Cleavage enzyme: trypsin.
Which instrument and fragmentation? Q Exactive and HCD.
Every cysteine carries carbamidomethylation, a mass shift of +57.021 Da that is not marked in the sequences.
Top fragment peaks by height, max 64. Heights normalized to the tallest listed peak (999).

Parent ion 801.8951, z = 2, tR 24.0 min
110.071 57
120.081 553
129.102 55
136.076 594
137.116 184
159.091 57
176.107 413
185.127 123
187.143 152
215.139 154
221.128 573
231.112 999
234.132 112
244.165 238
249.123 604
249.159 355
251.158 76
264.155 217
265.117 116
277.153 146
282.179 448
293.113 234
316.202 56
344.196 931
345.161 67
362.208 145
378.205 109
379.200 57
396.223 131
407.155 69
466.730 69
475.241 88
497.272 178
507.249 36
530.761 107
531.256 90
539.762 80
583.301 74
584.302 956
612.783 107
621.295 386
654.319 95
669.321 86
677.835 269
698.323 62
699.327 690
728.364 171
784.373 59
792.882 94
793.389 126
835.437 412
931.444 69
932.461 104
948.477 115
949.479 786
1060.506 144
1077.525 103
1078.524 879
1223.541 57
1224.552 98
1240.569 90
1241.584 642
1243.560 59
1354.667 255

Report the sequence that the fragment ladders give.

The 2+ precursor ion, m/z 801.8951, has neutral mass 1601.776 Da.

Here is the y series, read from the C-terminus and starting from water plus a proton (19.018):
y1 185.127: +166.109 = R(+10.01)
y2 282.179: +97.052 = P
y3 396.223: +114.044 = N
y4 497.272: +101.049 = T
y5 584.302: +87.030 = S
y6 699.327: +115.025 = D
y7 835.437: +136.110 = K(+8.01)
y8 949.479: +114.042 = N
y9 1078.524: +129.045 = E
y10 1241.584: +163.060 = Y
y11 1354.667: +113.083 = L/I
From the last y ion up to MH+: 248.12 = tentatively F + T, order unknown

b series, reading in from the N-terminus, initial value a proton (1.007):
b2 249.123: +248.116 = tentatively F + T, order unknown
b3 362.208: +113.085 = L/I
b5 654.319: +292.111 = tentatively E + Y, order unknown

Sequence with mass gaps: <248.116>LYENK[+8.0142]DSTNPR[+10.0083]. Each L may be isoleucine.

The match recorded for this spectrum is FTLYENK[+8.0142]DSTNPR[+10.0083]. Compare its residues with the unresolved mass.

The gap of 248.116 is FT, calculated 248.116.
Total: 1601.780 Da calculated, 1601.776 Da from the precursor.

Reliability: 99%
Labelled peaks: y1 (185.127) | y2 (282.179) | y3 (396.223) | y4 (497.272) | y5 (584.302) | y6 (699.327) | y7 (835.437) | y8 (949.479) | y8²⁺ (475.241) | y9 (1078.524) | y9²⁺ (539.762) | y10 (1241.584) | y10²⁺ (621.295) | y11 (1354.667) | y11²⁺ (677.835) | y12²⁺ (728.364) | b2 (249.123) | b3 (362.208) | b5 (654.319) | y3-NH3 (379.200) | y8-NH3 (932.461) | y8-NH3²⁺ (466.730) | y9-H2O (1060.506) | y9-H2O²⁺ (530.761) | y9-NH3²⁺ (531.256) | y10-NH3 (1224.552) | y10-NH3²⁺ (612.783) | y11-NH3²⁺ (669.321) | b2-H2O (231.112) | b3-H2O (344.196) | a2 (221.128) | p-H2O²⁺ (792.882) | p-NH3²⁺ (793.389) | int TL-CO (187.143) | int TL (215.139) | int LY-CO (249.159) | int NK[+8.0142] (251.158) | int YE-CO (265.117) | int LY (277.153) | int YE (293.113) | int TLY (378.205) | int YEN (407.155) | imm. F (120.081) | imm. Y (136.076)